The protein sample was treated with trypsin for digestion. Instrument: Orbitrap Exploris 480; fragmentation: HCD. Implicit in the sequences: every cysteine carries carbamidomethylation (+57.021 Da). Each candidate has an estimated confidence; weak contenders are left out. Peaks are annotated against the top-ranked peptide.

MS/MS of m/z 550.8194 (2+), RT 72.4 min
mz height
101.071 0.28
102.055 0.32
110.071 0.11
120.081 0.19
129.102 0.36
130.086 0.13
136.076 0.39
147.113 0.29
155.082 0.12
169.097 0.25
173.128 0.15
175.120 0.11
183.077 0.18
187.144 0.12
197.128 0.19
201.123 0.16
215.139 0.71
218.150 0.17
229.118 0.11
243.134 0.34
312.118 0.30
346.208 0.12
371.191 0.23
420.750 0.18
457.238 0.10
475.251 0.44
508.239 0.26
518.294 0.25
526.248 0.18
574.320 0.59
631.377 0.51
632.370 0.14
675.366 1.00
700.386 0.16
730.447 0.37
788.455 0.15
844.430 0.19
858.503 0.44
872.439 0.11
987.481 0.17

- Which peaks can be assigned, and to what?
  - 101.071: Q immonium
- 102.055: E immonium
- 215.139: a(2)
- 243.134: b(2)
- 371.191: b(3)
- 420.750: b(7)^2
- 518.294: y(4)
- 631.377: y(5)
- 730.447: y(6)
- 858.503: y(7)

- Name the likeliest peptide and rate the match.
  LEQVLTRIE (prob. 0.99)